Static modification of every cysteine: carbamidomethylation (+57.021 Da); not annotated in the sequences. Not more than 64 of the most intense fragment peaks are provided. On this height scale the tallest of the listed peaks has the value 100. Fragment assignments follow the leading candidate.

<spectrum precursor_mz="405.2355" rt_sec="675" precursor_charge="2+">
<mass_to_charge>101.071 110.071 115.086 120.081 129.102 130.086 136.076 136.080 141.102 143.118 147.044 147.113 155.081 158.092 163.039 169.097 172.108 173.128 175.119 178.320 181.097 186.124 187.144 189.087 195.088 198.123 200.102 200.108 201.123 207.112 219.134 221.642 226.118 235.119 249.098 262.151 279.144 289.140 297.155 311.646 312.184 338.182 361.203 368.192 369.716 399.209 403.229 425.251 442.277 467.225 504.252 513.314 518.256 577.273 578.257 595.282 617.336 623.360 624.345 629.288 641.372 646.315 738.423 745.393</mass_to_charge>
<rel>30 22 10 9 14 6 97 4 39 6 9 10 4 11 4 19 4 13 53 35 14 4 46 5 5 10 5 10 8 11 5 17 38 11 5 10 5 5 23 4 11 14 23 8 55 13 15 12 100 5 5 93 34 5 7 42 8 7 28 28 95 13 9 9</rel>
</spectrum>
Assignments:
y1 +R: 175.119
y4 +PVA: 442.277
y4 2+: 221.642
y5 +A: 513.314
y6 +Q: 641.372
y7 +P: 738.423
y7 2+: 369.716
b2 +AP: 169.097
b3 +Q: 297.155
b4 +A: 368.192
y1-NH3: 158.092
y4-NH3: 425.251
y6-NH3: 624.345
y7-NH3 2+: 361.203
b3-H2O: 279.144
b7-H2O: 617.336
a2: 141.102
QA-CO internal: 172.108
PQ-CO internal: 198.123
QA internal: 200.102
PQ internal: 226.118
Imm-Q: 101.071
Candidate sequences:
1. APQAPVAR (prob. 99%)
Modifications: none
Formula: C35H60N12O10
Precursor error: +1.1 ppm
Explained intensity: 53%
Backbone bonds with an ion: 5 of 7
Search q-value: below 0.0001

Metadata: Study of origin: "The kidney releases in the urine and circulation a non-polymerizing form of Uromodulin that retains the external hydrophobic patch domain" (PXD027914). Experimental condition: organism: Homo sapiens; method: Orbitrap Fusion Lumos, trypsin digest, EThcD. Proteolysis was carried out with trypsin. Ions fragmented via HCD.